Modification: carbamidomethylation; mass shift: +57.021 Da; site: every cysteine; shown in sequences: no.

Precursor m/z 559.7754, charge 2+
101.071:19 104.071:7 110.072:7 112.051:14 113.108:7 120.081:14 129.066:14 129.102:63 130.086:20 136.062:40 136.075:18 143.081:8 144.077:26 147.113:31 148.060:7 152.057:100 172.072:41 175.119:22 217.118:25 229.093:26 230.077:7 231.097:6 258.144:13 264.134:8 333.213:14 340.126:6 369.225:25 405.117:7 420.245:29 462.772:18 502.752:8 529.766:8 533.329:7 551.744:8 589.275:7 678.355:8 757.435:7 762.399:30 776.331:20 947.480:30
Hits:
1. (carb)-QGQDNLSSVK - 99%
Chemical formula: C44H75N15O19 | Calculated monoisotopic mass: 1117.5364 Da | Error: -0.1 ppm | Explained intensity: 44% | Backbone bonds with an ion: 7 of 9 | Residues the ladder does not order: D4-N5, S8-V9
Explained peaks: 129.102 = y1-18, 172.072 = b1, 147.113 = y1, 947.480 = y9, 762.399 = y7, 420.245 = y4, 229.093 = b2, 144.077 = a1, 130.086 = y1-17, 101.071 = imm(Q), 333.213 = y3, 533.329 = y5, 340.126 = b3-17

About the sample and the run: Species of origin: Homo sapiens. Conditions of this sample: method: Q Exactive. Digestion enzyme: trypsin. Method used for fragmentation: HCD.